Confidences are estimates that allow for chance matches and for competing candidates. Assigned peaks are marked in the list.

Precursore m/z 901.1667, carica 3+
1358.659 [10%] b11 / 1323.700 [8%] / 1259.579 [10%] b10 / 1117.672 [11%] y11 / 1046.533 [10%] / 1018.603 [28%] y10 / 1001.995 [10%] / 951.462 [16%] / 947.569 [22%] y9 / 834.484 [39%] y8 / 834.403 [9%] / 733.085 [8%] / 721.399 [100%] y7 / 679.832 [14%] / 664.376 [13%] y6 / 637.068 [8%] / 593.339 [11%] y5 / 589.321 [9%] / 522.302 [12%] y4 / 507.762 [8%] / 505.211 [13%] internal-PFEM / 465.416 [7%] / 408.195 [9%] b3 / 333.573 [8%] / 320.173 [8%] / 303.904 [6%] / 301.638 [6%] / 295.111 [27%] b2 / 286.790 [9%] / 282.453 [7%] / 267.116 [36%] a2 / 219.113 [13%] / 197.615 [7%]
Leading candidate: YMLPFEMFSIVLLVALLGAAYLAR
Probability correct: 0.99
Other contenders: none close
Elemental formula: C131H205N27O30S2
Monoisotopic mass: 2700.4787 Da
Explained intensity: 67%
Backbone bonds with an ion: 12 of 23
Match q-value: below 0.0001
Source protein: NADH-quinone oxidoreductase subunit J (ndhG, Q8KEB7)
Taxon: Chlorobaculum tepidum
Observed mass: 2700.478 Da
Residues the ladder does not order: Y1-M2, P4-I10, Y21-R24

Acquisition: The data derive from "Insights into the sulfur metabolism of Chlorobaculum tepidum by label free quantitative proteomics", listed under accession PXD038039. The sample was sourced from Chlorobaculum tepidum TLS. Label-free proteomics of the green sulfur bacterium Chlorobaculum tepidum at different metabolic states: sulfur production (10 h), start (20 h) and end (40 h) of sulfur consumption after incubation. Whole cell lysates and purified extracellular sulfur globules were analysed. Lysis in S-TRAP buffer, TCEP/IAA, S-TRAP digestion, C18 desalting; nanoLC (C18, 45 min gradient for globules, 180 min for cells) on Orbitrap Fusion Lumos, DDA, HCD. Enzymatic digestion was performed using trypsin. Ions fragmented via HCD.